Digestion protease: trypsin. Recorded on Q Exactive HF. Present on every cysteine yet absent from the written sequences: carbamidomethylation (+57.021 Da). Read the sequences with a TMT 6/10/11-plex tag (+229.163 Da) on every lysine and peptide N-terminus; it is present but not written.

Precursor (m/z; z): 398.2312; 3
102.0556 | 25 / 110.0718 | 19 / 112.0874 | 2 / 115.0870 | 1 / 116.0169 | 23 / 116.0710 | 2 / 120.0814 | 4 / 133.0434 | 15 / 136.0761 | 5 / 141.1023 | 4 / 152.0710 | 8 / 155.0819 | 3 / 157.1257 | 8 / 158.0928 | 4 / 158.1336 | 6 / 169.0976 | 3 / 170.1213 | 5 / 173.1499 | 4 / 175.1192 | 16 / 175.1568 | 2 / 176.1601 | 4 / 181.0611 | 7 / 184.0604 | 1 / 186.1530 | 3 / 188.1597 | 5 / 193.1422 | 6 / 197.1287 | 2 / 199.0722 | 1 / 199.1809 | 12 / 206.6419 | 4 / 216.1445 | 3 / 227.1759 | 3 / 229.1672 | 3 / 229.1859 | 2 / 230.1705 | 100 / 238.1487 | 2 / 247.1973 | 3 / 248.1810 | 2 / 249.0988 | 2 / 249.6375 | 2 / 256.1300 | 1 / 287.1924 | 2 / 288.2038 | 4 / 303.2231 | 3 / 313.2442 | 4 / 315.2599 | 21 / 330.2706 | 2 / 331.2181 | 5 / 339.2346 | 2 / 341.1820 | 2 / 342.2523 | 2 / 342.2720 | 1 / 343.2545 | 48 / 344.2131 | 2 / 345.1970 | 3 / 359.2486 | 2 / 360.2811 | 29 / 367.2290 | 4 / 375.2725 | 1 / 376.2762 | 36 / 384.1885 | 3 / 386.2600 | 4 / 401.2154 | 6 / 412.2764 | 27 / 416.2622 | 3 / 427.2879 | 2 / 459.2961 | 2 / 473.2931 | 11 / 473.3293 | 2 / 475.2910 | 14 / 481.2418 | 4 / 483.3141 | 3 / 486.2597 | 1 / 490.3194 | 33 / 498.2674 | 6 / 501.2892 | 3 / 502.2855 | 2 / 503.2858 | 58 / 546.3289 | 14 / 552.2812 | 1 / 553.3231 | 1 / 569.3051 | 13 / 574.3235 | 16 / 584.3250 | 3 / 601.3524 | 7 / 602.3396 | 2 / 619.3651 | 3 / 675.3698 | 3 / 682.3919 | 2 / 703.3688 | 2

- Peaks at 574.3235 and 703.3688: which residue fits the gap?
  A gap of 129.0453 fits glutamate (E), residue mass 129.0426.

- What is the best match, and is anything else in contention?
  1. CLAEGGK, strong, 85%

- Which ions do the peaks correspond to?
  [(102.0556, "Imm-E"), (133.0434, "Imm-C(cam)"), (230.1705, "whole tag"), (359.2486, "y(1)-NH3"), (376.2762, "y(1)"), (473.2931, "y(3)-NH3"), (475.2910, "a(2)"), (490.3194, "y(3)"), (503.2858, "b(2)"), (546.3289, "a(3)"), (574.3235, "b(3)"), (601.3524, "y(4)-H2O"), (602.3396, "y(4)-NH3"), (619.3651, "y(4)"), (675.3698, "a(4)"), (703.3688, "b(4)")]

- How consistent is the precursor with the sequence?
  m/z calculated: 398.2302. Resulting error: +2.5 ppm.

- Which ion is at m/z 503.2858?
  m/z 503.2858 represents b(2), namely the first 2 residues (CL), charge 1+.

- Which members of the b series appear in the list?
  b2, b3 and b4.